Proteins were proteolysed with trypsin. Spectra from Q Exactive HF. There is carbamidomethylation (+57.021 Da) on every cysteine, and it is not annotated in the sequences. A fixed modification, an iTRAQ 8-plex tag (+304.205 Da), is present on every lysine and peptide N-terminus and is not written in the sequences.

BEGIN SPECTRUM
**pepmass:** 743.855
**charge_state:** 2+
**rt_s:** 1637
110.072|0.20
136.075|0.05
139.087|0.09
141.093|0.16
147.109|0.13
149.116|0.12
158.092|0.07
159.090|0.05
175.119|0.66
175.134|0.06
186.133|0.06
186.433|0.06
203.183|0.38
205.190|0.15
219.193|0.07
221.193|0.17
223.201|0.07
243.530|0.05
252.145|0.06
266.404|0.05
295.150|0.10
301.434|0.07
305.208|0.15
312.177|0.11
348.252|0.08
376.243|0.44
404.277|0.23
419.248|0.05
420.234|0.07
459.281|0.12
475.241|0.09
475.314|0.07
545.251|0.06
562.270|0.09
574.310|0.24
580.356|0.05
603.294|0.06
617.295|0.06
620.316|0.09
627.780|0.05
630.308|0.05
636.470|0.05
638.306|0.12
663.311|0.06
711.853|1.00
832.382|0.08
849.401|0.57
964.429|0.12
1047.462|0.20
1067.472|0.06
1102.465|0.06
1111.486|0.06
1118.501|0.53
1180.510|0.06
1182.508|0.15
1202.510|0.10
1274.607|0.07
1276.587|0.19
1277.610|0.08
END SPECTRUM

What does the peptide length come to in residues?
Number of residues: 9.

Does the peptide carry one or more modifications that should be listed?
Yes (oxidation on M2).

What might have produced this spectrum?
1) AM(ox)DWTSYHR 99%

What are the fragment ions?
175.12: y1 | 312.18: y2 | 475.24: y3 | 562.27: y4 | 663.31: y5 | 849.40: y6 | 964.43: y7 | 376.24: b1 | 638.31: b3 | 158.09: y1-NH3 | 295.15: y2-NH3 | 545.25: y4-NH3 | 832.38: y6-NH3 | 1047.46: y8-CH4SO | 574.31: b3-CH4SO | 348.25: a1 | 711.85: prec-CH4SO(2+) | 110.07: imm. H | 136.08: imm. Y | 159.09: imm. W

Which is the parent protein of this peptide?
Zinc carboxypeptidase A 1 (C7M84_024972, A0A423TZK7), residues 116 to 124.

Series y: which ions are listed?
y1, y2, y3, y4, y5, y6 and y7.